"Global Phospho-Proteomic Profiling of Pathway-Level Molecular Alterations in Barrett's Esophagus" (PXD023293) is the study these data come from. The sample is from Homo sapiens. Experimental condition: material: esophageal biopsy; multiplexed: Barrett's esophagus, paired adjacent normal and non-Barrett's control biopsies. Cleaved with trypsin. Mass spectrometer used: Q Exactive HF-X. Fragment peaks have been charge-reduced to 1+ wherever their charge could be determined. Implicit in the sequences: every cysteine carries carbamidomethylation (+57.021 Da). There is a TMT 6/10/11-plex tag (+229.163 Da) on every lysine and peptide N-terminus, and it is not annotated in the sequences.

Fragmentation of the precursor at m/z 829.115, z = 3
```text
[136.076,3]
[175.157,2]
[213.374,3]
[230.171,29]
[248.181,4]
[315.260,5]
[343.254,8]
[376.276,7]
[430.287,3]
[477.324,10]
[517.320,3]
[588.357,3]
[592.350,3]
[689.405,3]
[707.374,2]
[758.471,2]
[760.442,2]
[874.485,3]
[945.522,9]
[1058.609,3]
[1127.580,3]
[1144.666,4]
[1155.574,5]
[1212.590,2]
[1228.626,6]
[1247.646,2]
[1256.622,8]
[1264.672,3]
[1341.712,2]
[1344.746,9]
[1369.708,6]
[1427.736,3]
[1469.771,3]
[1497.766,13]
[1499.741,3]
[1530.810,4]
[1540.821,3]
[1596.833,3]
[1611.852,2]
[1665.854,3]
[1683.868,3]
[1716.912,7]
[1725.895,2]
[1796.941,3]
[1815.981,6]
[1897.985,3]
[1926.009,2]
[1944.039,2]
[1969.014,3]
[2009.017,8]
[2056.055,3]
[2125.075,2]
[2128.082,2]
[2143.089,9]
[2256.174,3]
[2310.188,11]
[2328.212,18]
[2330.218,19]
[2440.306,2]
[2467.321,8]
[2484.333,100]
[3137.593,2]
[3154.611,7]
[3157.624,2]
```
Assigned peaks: 376.276 -> y1; 477.324 -> y2; 592.350 -> y3; 707.374 -> y4; 1264.672 -> y9; 1427.736 -> y10; 1540.821 -> y11; 1611.852 -> y12; 1725.895 -> y13; 1796.941 -> y14; 1897.985 -> y15; 1969.014 -> y16; 2056.055 -> y17; 2143.089 -> y18; 343.254 -> b1; 430.287 -> b2; 517.320 -> b3; 588.357 -> b4; 689.405 -> b5; 760.442 -> b6; 874.485 -> b7; 945.522 -> b8; 1058.609 -> b9; 2009.017 -> b17; 1247.646 -> y9-NH3; 2125.075 -> y18-H2O; 315.260 -> a1; 136.076 -> immonium Y; 230.171 -> whole tag
Plausible peptides:
1. LSSATANALYSSNLRDDTK | 99%
Modified residues: only the fixed ones | Elemental formula: C100[13C]8H179N27[15N]2O37 | Backbone bonds with an ion: 14 of 18 | From protein: Protein FAM83H (FAM83H, Q6ZRV2) | Species: Homo sapiens | Neutral mass: 2484.323 Da | Order not shown by the fragments: S11-R15